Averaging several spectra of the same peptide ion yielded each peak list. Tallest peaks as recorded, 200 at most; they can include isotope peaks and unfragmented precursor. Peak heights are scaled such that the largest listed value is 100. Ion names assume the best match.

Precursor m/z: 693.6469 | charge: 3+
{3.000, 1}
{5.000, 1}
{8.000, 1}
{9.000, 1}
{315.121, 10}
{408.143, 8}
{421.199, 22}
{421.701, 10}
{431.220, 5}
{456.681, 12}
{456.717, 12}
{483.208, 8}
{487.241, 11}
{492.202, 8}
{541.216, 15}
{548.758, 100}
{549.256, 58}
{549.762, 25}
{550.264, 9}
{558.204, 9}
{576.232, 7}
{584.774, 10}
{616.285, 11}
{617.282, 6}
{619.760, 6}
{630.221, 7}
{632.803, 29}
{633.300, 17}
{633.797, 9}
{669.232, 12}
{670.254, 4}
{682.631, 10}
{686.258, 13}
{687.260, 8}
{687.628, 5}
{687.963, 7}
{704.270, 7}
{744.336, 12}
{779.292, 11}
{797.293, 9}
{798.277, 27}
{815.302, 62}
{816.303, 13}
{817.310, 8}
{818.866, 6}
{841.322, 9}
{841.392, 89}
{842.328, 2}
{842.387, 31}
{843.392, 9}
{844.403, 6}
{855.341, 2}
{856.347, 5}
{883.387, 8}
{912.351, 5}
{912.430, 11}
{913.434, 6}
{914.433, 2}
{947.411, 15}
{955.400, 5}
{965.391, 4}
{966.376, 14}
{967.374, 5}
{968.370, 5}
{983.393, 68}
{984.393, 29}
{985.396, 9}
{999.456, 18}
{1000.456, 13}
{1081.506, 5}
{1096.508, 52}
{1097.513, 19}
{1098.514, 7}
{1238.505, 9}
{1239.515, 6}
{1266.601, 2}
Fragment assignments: y5 (487.241), y6 (616.285), y7 (744.336), y8 (841.392), y8^2 (421.199), y9 (912.430), y9^2 (456.717), y10 (999.456), y11 (1096.508), y11^2 (548.758), y13^2 (632.803), y16^2 (818.866), y18^2 (947.411), b3 (315.121), b5 (558.204), b6 (686.258), b7 (815.302), b8 (912.351), b9 (983.393), b12 (1238.505), b6-17 (669.232), b7-18 (797.293), b7-17 (798.277), b9-18 (965.391), b9-17 (966.376), a9 (955.400), precursor-18^3 (687.628), precursor-17^3 (687.963), y8^2+i (421.701), y11^2+i (549.256), y11^2+2i (549.762), y11^2+3i (550.264), y6+i (617.282), y13^2+i (633.300), y13^2+2i (633.797), b6+i (687.260), b7+i (816.303), b7+2i (817.310), y8+i (842.387), y8+2i (843.392), y8+3i (844.403), y9+i (913.434), y9+2i (914.433), b9-17+i (967.374), b9-17+2i (968.370), b9+i (984.393), b9+2i (985.396), y10+i (1000.456), y11+i (1097.513), y11+2i (1098.514), b12+i (1239.515)
First choice: GQEQDQEPAPSAPQEGGPEK
Confidence in the match: confident, 99%
Elemental formula: C85H131N25O36 | Calculated mass: 2077.9189 Da | Matched intensity: 86%

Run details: The sample is from Zea mays. These are CID spectra.